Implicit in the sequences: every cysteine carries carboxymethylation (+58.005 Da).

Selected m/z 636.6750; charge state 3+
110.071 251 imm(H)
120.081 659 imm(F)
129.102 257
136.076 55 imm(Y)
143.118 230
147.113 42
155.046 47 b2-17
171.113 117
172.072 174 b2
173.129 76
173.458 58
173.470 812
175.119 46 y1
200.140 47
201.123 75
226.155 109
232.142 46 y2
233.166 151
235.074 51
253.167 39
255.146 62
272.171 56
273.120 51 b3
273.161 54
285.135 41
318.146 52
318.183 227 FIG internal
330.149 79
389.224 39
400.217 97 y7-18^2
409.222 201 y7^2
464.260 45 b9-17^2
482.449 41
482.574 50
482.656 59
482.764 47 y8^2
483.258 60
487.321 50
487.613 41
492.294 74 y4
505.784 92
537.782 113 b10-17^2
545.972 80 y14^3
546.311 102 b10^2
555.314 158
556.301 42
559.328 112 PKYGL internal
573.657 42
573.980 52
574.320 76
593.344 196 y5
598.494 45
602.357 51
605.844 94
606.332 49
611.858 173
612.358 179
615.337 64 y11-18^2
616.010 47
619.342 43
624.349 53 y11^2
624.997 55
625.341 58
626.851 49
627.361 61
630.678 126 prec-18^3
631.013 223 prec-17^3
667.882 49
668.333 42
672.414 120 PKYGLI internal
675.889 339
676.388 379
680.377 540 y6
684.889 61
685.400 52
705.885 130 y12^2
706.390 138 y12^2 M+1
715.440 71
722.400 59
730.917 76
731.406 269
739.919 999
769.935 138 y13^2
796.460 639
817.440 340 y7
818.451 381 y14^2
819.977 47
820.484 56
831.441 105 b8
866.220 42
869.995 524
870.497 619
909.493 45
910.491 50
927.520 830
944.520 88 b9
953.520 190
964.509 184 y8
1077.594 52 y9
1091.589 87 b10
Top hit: GNTPKYGLIFHSTFIGR - confident
Modifications: none
Error: -1.1 ppm
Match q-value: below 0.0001
Species: Homo sapiens
Precursor neutral mass: 1907.003 Da
Order not fixed by the main ion series: G1-N2, G7-L8, F14-I15

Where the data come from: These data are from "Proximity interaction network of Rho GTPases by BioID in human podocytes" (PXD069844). The sample was prepared from Homo sapiens. Sample details: material: immortalized podocytes, streptavidin pulldown; treatment: BioID bait Cdc42; genotype: wild type. Enzyme used for proteolysis: trypsin. What were the spectra measured on? Orbitrap Fusion.